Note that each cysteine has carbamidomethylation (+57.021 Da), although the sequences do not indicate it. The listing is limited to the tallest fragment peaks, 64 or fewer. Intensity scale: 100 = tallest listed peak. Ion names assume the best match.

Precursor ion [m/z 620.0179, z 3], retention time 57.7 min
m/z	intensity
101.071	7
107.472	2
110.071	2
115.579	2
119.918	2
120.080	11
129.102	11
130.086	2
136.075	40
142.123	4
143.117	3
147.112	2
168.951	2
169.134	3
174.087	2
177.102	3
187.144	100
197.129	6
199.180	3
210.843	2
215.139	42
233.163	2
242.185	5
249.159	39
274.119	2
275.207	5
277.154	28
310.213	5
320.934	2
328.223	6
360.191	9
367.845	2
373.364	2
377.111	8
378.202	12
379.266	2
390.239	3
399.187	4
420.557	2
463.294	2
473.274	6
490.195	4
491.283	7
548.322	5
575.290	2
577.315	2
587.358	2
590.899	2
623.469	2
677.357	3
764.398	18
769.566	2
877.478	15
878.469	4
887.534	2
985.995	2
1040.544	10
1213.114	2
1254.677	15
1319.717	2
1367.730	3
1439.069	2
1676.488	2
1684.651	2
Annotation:
y(1) +K	147.11
y(2) +K	275.21
y(4) +CL	548.32
y(5) +E	677.36
y(6) +S	764.40
y(7) +I	877.48
y(8) +Y	1040.54
y(9)^2 +L	577.32
y(10) +T	1254.68
b(2) +TL	215.14
b(3) +I	328.22
b(4) +Y	491.28
y(1)-H2O	129.10
y(1)-NH3	130.09
b(2)-H2O	197.13
b(3)-H2O	310.21
b(4)-H2O	473.27
a(2)	187.14
a(4)	463.29
int(LK)	242.19
int(IY-CO)	249.16
int(CL)	274.12
int(IY)	277.15
int(YIT-H2O)	360.19
int(SEC)	377.11
int(YIT)	378.20
int(LIY)	390.24
int(ISEC)	490.20
Imm-Y	136.08
ID: TLIYITLYISECLKK
ID confidence: confident, 99%
PTMs: only the fixed ones; Formula: C87H144N18O24S; Error: -0.2 ppm; Backbone bonds with an ion: 12 of 14; From protein: Actin-related protein 2/3 complex subunit 3 (ARPC3, O15145); Protein positions: 67-81; Organism: Homo sapiens

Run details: The sample derives from Homo sapiens. Peptides were generated by digestion with trypsin. Tandem mass spectra were obtained on LTQ Orbitrap Velos by means of HCD fragmentation.